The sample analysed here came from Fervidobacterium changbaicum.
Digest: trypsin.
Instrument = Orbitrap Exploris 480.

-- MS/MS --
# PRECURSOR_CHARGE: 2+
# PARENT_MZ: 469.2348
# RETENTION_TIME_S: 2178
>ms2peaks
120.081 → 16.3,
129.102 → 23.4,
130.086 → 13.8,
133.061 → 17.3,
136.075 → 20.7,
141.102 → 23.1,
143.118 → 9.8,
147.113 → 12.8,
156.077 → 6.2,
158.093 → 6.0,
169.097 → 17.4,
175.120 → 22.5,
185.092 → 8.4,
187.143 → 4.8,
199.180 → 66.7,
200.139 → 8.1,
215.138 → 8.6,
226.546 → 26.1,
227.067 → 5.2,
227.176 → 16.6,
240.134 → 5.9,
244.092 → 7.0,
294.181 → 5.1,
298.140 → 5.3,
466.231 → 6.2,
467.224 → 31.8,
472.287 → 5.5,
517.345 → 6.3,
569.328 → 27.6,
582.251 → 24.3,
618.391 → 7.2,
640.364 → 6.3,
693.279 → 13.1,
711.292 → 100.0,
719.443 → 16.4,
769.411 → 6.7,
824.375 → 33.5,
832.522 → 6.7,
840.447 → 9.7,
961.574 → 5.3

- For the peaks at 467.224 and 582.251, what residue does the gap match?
  The step is 115.027; aspartate (D) has residue mass 115.027 and matches it.

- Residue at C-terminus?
  It is arginine (R).

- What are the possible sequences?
  LLEDYER
Probability: 99%

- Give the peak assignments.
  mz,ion
136.075,Imm-Y
158.093,y1-NH3
175.120,y1
199.180,a2
227.176,b2
467.224,y3
582.251,y4
693.279,y5-H2O
711.292,y5
824.375,y6
Probable second peptide in the scan: DQTTEITTTLRK/3 at m/z 469.59, with y1 147.113, b2 244.092, y4 517.345, y5 618.391, y6 719.443, y7 832.522